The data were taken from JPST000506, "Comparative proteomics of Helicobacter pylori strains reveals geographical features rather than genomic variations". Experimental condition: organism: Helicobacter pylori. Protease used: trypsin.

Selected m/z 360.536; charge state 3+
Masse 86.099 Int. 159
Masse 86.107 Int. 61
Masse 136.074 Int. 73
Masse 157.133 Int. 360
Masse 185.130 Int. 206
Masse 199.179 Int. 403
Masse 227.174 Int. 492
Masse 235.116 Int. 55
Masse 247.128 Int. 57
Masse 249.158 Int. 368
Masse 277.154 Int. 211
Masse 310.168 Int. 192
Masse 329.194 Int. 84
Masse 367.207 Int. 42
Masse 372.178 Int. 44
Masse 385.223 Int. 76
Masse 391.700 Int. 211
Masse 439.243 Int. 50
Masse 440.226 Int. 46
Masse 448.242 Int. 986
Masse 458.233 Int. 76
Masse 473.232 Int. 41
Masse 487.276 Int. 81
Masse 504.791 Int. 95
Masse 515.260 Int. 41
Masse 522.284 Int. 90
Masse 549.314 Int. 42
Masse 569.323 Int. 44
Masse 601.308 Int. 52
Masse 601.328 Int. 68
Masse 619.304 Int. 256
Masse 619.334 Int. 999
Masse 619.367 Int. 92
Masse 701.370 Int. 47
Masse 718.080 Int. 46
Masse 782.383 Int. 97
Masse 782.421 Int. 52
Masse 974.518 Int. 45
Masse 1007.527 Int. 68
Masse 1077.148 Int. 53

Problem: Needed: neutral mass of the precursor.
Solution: From (m/z − 1.00728) × 3 we get 1078.586 Da.

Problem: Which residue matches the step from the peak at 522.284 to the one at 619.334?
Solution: The residue mass of proline (P) is 97.053, which matches the gap of 97.050.

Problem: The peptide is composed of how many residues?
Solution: A total of 9 residues.

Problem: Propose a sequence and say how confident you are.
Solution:
  ALIYPHHTK (0.99)

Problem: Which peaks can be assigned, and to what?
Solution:
136.074: Imm-Y
157.133: a2
185.130: b2
199.179: internal LI-28
227.174: internal LI
235.116: internal PH
249.158: internal IY-28
277.154: internal IY
310.168: y5^2+
367.207: y3-18
372.178: internal PHH
385.223: y3
391.700: y6^2+
439.243: y7-18^2+
448.242: y7^2+
458.233: b8-18^2+
473.232: internal PHHT
504.791: y8^2+
522.284: y4
601.328: y5-18
619.334: y5
782.383: y6